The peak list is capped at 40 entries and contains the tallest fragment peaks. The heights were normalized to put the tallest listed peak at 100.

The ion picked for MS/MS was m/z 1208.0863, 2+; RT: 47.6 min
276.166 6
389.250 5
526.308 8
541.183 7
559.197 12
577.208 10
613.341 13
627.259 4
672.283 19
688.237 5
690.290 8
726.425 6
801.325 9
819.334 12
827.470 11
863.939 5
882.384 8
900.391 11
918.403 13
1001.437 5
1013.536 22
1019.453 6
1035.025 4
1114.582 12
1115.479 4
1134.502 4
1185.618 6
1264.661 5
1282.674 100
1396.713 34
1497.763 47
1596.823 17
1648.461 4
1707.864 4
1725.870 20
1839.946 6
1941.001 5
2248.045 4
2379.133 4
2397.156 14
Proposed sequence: GSSDETIEVTNPATGETLSHITR (99%)
Elemental formula: C99H163N29O41 | Bonds covered: 16 of 22 | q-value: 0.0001 | Measured neutral mass: 2414.158 Da | Order taken from the database: G1-D4, E5-T6, G15-E16, T22-R23
Annotation: y2 at 276.166, y3 at 389.250, y4 at 526.308, b6-H2O at 559.197, b6 at 577.208, y5 at 613.341, b7-H2O at 672.283, b7 at 690.290, y6 at 726.425, b8-H2O at 801.325, b8 at 819.334, y7 at 827.470, b9-H2O at 900.391, b9 at 918.403, b10-H2O at 1001.437, y9 at 1013.536, b10 at 1019.453, y19^2+ at 1035.025, y10 at 1114.582, b11-H2O at 1115.479, y11 at 1185.618, y12-H2O at 1264.661, y12 at 1282.674, y13 at 1396.713, y14 at 1497.763, y15 at 1596.823, y16-H2O at 1707.864, y16 at 1725.870

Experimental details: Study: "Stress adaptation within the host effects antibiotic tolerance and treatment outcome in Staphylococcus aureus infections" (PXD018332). The material is from Staphylococcus aureus. Protein cleavage by trypsin. Analysis was carried out on Q Exactive.